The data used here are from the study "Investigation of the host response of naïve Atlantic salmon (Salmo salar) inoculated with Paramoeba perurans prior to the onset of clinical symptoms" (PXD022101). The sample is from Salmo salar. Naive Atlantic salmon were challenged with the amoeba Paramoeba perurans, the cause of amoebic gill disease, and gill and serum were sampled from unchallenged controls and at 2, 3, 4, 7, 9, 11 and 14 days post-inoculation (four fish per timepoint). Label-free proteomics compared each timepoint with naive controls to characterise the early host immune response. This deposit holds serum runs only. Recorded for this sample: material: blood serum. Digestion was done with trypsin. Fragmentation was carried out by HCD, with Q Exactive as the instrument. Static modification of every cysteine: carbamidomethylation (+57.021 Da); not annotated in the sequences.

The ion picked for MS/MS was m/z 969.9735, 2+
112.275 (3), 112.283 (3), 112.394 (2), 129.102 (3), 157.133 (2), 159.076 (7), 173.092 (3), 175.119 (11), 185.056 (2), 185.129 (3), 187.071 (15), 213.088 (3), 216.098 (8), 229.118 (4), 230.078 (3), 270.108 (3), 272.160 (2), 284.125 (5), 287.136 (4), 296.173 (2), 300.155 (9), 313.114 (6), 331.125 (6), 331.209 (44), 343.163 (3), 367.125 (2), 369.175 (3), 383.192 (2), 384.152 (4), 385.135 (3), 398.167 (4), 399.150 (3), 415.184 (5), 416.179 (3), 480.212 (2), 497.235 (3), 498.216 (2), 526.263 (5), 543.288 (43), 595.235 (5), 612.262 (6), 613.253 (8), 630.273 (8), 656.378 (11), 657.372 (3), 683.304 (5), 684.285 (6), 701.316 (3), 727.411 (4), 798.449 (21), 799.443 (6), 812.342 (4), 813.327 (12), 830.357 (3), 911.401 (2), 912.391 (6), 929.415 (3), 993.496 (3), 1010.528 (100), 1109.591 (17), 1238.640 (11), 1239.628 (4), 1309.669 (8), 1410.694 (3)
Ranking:
1. DALDNTAEVPDAALPDGVR [99%]
Error: -0.3 ppm
From protein: Sulfhydryl oxidase (LOC106584316, A0A1S3PBL0)
Protein positions: 383-401
Measured neutral mass: 1937.932 Da
Interpreted peaks:
157.133 → int(AL-CO)
159.076 → a2+
173.092 → int(TA)
175.119 → y1+
185.129 → int(AL)
187.071 → b2+
213.088 → int(PD)
216.098 → int(NT)
229.118 → int(LD)
230.078 → int(DN)
270.108 → int(PDG)
272.160 → a3+
284.125 → int(PDA)
287.136 → int(NTA)
300.155 → b3+
313.114 → int(DNT-H2O)
331.125 → int(DNT)
331.209 → y3+
343.163 → int(LDN)
369.175 → int(PDGV)
383.192 → int(VPDA)
415.184 → b4+
416.179 → int(NTAE)
526.263 → y5-NH3+
543.288 → y5+
612.262 → b6-H2O+
613.253 → b6-NH3+
630.273 → b6+
656.378 → y6+
683.304 → b7-H2O+
684.285 → b7-NH3+
701.316 → b7+
727.411 → y7+
798.449 → y8+
812.342 → b8-H2O+
813.327 → b8-NH3+
830.357 → b8+
911.401 → b9-H2O+
912.391 → b9-NH3+
929.415 → b9+
993.496 → y10-NH3+
1010.528 → y10+
1109.591 → y11+
1238.640 → y12+
1309.669 → y13+